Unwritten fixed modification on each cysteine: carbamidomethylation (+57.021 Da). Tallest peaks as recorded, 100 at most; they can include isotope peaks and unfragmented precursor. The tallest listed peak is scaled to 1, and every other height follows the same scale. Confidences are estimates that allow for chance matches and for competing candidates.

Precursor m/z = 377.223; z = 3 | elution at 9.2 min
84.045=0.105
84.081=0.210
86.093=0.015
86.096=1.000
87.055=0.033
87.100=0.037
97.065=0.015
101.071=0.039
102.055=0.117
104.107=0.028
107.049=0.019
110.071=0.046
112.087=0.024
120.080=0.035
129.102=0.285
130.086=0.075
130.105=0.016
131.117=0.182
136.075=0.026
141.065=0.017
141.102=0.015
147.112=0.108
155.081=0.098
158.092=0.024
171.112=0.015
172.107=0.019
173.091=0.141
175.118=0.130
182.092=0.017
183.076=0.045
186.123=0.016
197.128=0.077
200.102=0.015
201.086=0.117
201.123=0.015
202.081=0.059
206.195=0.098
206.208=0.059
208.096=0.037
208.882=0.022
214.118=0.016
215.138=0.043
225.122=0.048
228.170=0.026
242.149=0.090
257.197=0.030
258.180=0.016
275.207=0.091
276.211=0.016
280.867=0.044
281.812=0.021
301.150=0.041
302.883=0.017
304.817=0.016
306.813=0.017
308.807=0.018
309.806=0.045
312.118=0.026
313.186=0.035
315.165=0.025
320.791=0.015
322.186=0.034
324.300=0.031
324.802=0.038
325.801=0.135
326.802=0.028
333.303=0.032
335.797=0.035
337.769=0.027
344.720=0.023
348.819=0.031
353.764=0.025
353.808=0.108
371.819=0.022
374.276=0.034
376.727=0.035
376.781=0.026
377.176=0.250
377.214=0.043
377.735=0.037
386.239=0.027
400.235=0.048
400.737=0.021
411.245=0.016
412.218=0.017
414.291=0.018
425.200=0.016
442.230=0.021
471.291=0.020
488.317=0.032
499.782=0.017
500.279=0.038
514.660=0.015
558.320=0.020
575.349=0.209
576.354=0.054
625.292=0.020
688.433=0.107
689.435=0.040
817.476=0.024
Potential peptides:
* LQAEISNVKK, 99%
PTMs: none | Share of listed intensity explained: 53% | Measured neutral mass: 1128.647 Da | Stretches of unproven order: L1-Q2
Matched peaks: immonium E-H2O at 84.045, immonium K-NH3 at 84.081, immonium L/I at 86.096, immonium N at 87.055, immonium L/I isotope at 87.100, immonium Q at 101.071, immonium E at 102.055, y1-H2O at 129.102, y1-NH3 at 130.086, y1-H2O isotope at 130.105, y1 at 147.112, b2-NH3 at 225.122, b2 at 242.149, y2-H2O at 257.197, y2-NH3 at 258.180, y2 at 275.207, y2 isotope at 276.211, SNV internal at 301.150, b3 at 313.186, ISN internal at 315.165, y6^2 at 344.720, y3 at 374.276, y7-H2O^2 at 400.235, y7-H2O^2 isotope at 400.737, b4-NH3 at 425.200, b4 at 442.230, y4-NH3 at 471.291, y4 at 488.317, y9-H2O^2 at 499.782, y9-NH3^2 at 500.279, y5-NH3 at 558.320, y5 at 575.349, y5 isotope at 576.354, y6 at 688.433, y6 isotope at 689.435, y7 at 817.476

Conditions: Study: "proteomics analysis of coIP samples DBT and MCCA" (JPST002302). Organism of origin: Mus musculus. Sample conditions: treatment: anti-DBT antibody pull-down. Proteolysis was carried out with trypsin. Note that the data were acquired on Q Exactive with HCD fragmentation.